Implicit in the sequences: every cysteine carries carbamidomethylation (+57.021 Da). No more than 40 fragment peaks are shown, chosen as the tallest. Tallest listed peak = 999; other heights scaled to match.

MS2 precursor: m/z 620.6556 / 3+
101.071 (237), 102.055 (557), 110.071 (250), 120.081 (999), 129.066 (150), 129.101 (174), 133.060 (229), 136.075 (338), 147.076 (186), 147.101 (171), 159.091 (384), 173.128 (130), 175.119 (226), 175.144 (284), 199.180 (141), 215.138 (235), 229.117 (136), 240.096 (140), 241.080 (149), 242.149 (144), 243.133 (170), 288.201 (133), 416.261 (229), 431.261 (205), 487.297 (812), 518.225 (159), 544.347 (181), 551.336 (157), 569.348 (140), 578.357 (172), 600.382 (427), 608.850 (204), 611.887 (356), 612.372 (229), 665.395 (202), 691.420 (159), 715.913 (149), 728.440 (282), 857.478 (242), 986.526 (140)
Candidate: IQEM[+15.9949]IGSVEEQLAQLR, confident
Mods: oxidation on M4 | Formula: C78H134N22O28S | Calculated monoisotopic mass: 1858.9459 Da | Precursor mass error: -0.5 ppm | Share of listed intensity explained: 36% | Protein's organism: Homo sapiens
Ions assigned:
- imm. Q, 101.071
- imm. E, 102.055
- y1, 175.119
- b2, 242.149
- y2, 288.201
- y3, 416.261
- y4, 487.297
- b4, 518.225
- y5, 600.382
- y6, 728.440
- y7, 857.478
- y8, 986.526

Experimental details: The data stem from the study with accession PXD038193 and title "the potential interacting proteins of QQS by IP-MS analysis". Sampled organism(s): Arabidopsis thaliana. Recorded for this sample: material: anthers; time: flower stage 12-15; genotype: wild type; extract: anti-GFP immunoprecipitation. Peptides were produced with trypsin as the protease. Data were collected with HCD fragmentation on LTQ.